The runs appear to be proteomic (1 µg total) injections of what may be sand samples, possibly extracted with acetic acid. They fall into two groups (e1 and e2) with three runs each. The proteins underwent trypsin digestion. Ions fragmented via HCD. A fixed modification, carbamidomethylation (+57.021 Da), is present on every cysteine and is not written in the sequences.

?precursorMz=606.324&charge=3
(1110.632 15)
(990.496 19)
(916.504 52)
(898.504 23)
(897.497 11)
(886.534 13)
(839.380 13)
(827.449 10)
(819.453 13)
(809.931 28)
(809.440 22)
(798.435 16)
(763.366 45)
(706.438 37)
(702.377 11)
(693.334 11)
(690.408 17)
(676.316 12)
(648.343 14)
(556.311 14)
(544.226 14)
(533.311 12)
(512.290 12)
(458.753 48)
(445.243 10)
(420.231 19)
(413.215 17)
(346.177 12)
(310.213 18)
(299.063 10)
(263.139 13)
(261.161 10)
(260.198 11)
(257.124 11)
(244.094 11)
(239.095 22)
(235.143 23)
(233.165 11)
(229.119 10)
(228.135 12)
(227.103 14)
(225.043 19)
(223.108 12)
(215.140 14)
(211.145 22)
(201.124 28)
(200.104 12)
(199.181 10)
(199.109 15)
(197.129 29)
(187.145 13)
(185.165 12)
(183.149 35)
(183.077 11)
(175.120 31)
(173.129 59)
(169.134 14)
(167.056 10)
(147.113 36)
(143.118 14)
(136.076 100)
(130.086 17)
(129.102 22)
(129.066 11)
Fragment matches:
147.113 → y1 +K
260.198 → y2 +L
420.231 → y3 +C
533.311 → y4 +L
648.343 → y5 +D
763.366 → y6 +D
990.496 → y9 +GGI
809.440 → y15^2
129.066 → b2 +AG
200.104 → b3 +A
413.215 → b5 +NV
512.290 → b6 +V
827.449 → b9 +LTT
129.102 → y1-H2O
130.086 → y1-NH3
228.135 → internal-GGI
Likeliest peptide: AGANVVLTTGGIDDLCLK
Match confidence: very high
Modified residues: only the fixed ones; Calculated mass: 1815.9400 Da; Observed mass: 1815.950 Da; Order taken from the database: A1-G2, N4-V5, L7-T9, G10-I12